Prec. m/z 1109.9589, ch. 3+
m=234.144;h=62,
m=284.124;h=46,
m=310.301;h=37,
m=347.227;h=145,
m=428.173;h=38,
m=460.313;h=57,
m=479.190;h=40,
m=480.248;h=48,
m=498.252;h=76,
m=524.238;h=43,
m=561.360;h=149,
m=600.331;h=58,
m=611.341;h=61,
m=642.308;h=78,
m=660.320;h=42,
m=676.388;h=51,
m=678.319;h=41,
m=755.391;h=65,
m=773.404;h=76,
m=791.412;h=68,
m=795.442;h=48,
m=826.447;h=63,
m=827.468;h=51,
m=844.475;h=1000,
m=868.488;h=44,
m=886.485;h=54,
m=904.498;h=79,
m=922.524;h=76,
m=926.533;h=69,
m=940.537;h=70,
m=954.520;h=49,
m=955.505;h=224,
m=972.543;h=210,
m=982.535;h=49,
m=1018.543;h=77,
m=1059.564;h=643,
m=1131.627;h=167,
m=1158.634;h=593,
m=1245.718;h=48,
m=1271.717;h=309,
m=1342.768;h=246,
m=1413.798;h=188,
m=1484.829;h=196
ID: LSSTSTTLLNLLSGLTAGLAAAIVSQPADTLLSK, 0.99
Elemental formula: C146H255N37O50; Calculated mass: 3326.8549 Da; Bond coverage: 17 of 33; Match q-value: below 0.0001
Interpreted peaks: y_2 at 234.144 | PAD internal at 284.124 | y_3 at 347.227 | y_4 at 460.313 | PADTL internal at 498.252 | y_5 at 561.360 | PADTLL internal at 611.341 | b_7-18 at 660.320 | y_6 at 676.388 | b_8-18 at 773.404 | b_8 at 791.412 | y_8 at 844.475 | b_9-18 at 886.485 | b_9 at 904.498 | y_9-18 at 954.520 | y_9-17 at 955.505 | y_9 at 972.543 | b_10 at 1018.543 | y_10 at 1059.564 | b_11 at 1131.627 | y_11 at 1158.634 | y_12 at 1271.717 | y_13 at 1342.768 | y_14 at 1413.798 | y_15 at 1484.829

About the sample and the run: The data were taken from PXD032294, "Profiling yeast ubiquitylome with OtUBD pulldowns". Source organism: Saccharomyces cerevisiae. The sample was digested using trypsin. Source instrument: Q Exactive.